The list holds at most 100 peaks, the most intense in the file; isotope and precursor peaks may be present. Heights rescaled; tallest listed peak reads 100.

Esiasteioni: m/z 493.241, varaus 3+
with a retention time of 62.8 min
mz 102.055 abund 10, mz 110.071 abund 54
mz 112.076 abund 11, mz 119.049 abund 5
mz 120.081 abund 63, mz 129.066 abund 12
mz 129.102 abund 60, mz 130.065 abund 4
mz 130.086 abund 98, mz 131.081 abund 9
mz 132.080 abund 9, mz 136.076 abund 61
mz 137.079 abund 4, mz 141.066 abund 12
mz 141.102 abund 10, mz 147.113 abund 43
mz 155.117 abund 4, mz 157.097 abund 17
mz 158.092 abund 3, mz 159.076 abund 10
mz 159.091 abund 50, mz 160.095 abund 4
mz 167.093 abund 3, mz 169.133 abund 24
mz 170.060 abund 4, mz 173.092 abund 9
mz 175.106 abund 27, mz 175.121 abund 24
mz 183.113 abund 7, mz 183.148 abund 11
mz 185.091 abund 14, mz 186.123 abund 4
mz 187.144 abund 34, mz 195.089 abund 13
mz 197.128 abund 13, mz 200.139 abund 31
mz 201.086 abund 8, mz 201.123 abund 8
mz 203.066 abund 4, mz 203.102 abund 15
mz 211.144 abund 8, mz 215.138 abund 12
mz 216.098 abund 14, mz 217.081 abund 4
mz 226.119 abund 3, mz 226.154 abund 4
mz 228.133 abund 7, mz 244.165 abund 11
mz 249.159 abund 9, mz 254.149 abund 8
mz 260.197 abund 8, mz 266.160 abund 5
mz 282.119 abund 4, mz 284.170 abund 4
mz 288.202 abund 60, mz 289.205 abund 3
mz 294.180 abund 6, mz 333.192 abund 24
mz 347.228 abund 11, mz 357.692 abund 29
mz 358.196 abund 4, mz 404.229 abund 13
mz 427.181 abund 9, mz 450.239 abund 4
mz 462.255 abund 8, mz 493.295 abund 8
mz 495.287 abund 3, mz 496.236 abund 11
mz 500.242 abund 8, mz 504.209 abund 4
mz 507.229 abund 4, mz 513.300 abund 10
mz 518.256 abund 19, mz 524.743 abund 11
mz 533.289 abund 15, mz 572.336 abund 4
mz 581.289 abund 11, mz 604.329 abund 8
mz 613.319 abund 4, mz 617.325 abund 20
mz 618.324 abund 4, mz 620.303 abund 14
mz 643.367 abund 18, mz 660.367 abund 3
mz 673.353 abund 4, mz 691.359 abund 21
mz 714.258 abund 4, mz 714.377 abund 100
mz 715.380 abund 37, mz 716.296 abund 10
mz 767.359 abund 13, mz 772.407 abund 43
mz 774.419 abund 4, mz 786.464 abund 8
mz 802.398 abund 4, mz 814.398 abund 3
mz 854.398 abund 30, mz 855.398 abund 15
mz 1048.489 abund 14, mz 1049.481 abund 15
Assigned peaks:
147.113  y1 +K
333.192  y2 +W
404.229  y3 +A
620.303  y5 +SE
854.398  y7 +SF
496.236  y8^2 +H
1048.489  y9 +G
524.743  y9^2
581.289  y10^2 +I
203.102  b2 +TT
129.102  y1-H2O
130.086  y1-NH3
185.091  b2-H2O
175.106  a2
282.119  int(GHS)
102.055  immonium E
110.071  immonium H
120.081  immonium F
159.091  immonium W
160.095  immonium W+i
855.398  y7+i
Hits:
1. TTNIGHSFSEAWK | 0.99
Modified residues: none
Matched intensity: 37%
Measured neutral mass: 1476.701 Da
Order taken from the database: S7-F8, S9-E10

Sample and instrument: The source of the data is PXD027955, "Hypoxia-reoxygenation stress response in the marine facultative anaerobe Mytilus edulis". Sample source (organism): Mytilus edulis. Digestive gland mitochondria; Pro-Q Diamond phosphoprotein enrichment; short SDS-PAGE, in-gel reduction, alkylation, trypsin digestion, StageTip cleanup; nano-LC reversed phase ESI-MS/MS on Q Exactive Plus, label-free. The sample: material: digestive gland mitochondria; extract: phosphoprotein enrichment; treatment: hypoxia-reoxygenation (10 min anoxia, 15 min reoxygenation). The proteins were cleaved with trypsin.